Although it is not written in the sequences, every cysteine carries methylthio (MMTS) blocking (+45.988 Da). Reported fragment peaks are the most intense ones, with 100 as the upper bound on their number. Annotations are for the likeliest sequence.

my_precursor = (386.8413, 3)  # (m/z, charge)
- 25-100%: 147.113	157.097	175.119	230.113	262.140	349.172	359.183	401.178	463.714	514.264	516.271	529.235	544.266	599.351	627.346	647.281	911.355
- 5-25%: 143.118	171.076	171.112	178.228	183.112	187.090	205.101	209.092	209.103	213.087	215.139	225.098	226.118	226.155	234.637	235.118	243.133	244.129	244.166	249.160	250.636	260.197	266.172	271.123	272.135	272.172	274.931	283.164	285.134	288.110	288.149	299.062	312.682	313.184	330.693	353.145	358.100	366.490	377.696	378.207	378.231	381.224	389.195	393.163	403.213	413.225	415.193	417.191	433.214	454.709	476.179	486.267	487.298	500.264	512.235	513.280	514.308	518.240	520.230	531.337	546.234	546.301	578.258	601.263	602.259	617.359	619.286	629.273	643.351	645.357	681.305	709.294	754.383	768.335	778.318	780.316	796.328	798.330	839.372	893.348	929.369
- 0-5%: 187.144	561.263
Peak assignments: 147.113: y1+, 262.140: y2+, 349.172: y3+, 512.235: y4+, 463.714: y7++, 529.235: y8++, 389.195: b3+, 518.240: b4+, 647.281: b5+, 244.129: y2-H2O+, 454.709: y7-H2O++, 520.230: y8-H2O++, 629.273: b5-H2O+, 205.101: a2+, 619.286: a5+, 415.193: internal-REE, 417.191: internal-MRE, 546.234: internal-MREE, 578.258: internal-REEY
Sequences that fit:
- TMREEYSDK - 0.99
Mods: none
Elemental formula: C47H75N13O19S
Calculated monoisotopic mass: 1157.5023 Da
Error: -0.2 ppm
Share of listed intensity explained: 31%
Backbone bonds with an ion: 8 of 8
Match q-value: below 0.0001
Source protein: Cyclin-dependent kinase 11B (Cdk11b, P24788)
Observed mass: 1157.502 Da

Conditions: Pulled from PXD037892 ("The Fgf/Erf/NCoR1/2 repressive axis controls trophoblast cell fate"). Sampled organism(s): Mus musculus. Conditions of this sample: strain: TSGFP trophoblast stem cell line; material: trophoblast stem cells; genotype: Tbl1x-3xFlag overexpression; treatment: PD0325901; dose: 3 µM; extract: anti-FLAG co-immunoprecipitation of nuclear extract, on-bead digest; method: Orbitrap Fusion Lumos. Digest: trypsin. Fragmentation mode: HCD.